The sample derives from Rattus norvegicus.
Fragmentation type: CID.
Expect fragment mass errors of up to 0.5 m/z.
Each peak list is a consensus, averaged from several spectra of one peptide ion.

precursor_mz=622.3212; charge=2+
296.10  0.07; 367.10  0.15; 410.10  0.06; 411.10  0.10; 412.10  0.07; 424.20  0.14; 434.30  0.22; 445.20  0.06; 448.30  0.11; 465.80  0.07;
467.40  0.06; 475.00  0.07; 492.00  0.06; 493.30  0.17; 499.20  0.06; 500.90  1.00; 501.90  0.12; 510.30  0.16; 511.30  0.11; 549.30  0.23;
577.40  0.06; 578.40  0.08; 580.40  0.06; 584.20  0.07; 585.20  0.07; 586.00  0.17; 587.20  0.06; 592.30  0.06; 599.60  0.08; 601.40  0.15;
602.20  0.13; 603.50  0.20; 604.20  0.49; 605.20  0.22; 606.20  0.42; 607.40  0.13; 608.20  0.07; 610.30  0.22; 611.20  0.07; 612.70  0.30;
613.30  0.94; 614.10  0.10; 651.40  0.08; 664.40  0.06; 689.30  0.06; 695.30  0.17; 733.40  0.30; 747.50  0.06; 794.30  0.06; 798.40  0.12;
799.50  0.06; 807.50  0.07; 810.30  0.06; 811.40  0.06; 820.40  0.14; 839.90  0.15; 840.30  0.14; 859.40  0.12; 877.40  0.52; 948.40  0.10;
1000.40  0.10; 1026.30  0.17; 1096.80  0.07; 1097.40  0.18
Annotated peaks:
y_4	434.30
y_5 +D	549.30
y_7 +IA	733.40
y_8 +S	820.40
y_9 +G	877.40
y_10 +A	948.40
y_11++ +A	510.30
b_3 +Q[Gln->pyro-Glu]LA	296.10
b_4 +A	367.10
b_5 +G	424.20
b_8 +SIA	695.30
b_9 +D	810.30
b_11 +CL	1026.30
b_12 +A	1097.40
y_9-H2O	859.40
b_6-H2O	493.30
b_7-H2O	606.20
precursor-H2O++	613.30
Top hit: Q[Gln->pyro-Glu]LAAGSIADCLAK (very high)
Chemical formula: C53H90N14O18S | Explained intensity: 42% | Protein match: Plasminogen (Plg, Q01177) | Species: Rattus norvegicus | Stretches of unproven order: Q1-L2, I7-A8, C10-L11